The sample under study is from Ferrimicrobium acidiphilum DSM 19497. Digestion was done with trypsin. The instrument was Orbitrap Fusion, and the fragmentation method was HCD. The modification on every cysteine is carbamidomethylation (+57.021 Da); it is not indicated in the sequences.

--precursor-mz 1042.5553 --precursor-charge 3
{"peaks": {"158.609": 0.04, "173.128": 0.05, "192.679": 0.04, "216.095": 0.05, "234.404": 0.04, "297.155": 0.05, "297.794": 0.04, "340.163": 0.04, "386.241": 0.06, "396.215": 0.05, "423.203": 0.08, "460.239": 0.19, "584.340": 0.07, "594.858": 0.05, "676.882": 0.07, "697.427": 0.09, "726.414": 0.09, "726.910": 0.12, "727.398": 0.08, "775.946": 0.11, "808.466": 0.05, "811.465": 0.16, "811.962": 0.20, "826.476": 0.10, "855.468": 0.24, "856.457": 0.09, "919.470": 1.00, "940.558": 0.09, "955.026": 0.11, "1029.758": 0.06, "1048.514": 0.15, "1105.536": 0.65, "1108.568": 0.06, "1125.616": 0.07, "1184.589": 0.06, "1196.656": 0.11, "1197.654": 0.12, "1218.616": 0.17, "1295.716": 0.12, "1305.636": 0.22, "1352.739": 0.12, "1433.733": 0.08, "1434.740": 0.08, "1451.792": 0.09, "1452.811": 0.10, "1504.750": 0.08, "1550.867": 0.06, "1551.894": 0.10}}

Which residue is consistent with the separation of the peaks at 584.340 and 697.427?
gap=113.087; residue=leucine or isoleucine (L/I); residue mass=113.084

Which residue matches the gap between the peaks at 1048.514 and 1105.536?
The gap equals 57.022 and corresponds to glycine (G), which has a residue mass of 57.021.

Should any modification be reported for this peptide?
Yes (oxidation on M31).

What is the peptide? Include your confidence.
SLGGVGLIELGEAVGVVAAQSIGEPGTQLTM(ox)R
Estimated probability: 0.99
Other contenders: n/a

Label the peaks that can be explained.
y8 (919.470) | y10 (1105.536) | y8-CH4SO (855.468) | y12 (1305.636) | y8 2+ (460.239) | y11 (1218.616) | y9 (1048.514) | b14 (1295.716) | b15 (1352.739) | b13 13C (1197.654) | b13 (1196.656) | b9 (826.476) | b8 (697.427) | b16 (1451.792) | y3 (423.203) | y14 (1504.750) | b12 (1125.616) | b7 (584.340) | b17 (1550.867) | b9-H2O (808.466) | b4-H2O (297.155) | a2 (173.128)

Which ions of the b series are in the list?
b7, b8, b9, b12, b13, b14, b15, b16 and b17.

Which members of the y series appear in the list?
y3, y8, y9, y10, y11, y12 and y14.

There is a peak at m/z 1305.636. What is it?
The ion y12 gives the peak at m/z 1305.636; it corresponds to the last 12 residues (SIGEPGTQLTMR), charge 1+.